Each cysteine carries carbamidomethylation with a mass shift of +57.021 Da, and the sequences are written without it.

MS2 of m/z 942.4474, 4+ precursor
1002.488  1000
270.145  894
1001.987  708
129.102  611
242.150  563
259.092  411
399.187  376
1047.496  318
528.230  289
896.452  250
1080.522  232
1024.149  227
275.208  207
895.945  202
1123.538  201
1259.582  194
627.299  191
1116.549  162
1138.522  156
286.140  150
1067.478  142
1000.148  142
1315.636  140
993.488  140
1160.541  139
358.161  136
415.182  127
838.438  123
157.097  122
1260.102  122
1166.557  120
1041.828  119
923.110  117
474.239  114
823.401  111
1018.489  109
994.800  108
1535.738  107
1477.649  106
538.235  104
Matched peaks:
m/z 275.208: y2
m/z 838.438: y16^2+
m/z 895.945: y17^2+
m/z 1001.987: y19^2+
m/z 1315.636: y25^2+
m/z 923.110: y26^3+
m/z 1000.148: y29^3+
m/z 1047.496: y31^3+
m/z 1080.522: y32^3+
m/z 1123.538: y33^3+
m/z 1166.557: y34^3+
m/z 270.145: b3
m/z 399.187: b4
m/z 528.230: b5
m/z 627.299: b6
m/z 129.102: y1-H2O
m/z 242.150: a3
m/z 157.097: internal-GV
m/z 259.092: internal-EE
m/z 286.140: internal-GVE
m/z 358.161: internal-VEE
m/z 415.182: internal-GVEE
m/z 896.452: y17^2+ isotope
m/z 1002.488: y19^2+ isotope
Best match: [Acetyl]-AGVEEVAASGSHLNGDLDPDDREEGAASTAEEAAKKK
Estimated confidence: 90%
PTMs: acetylation on the N-terminus
Chemical formula: C154H248N46O64
Explained intensity: 78%
Backbone bonds with an ion: 11 of 36
Source protein: Methionine aminopeptidase 2 (METAP2, P50579)
Taxon: Homo sapiens
Order not shown by the fragments: A1-V3, S9-S11, L13-D18, P19-D20, R22-K35

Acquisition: The sample derives from Homo sapiens. Protease: trypsin. Fragmentation by HCD.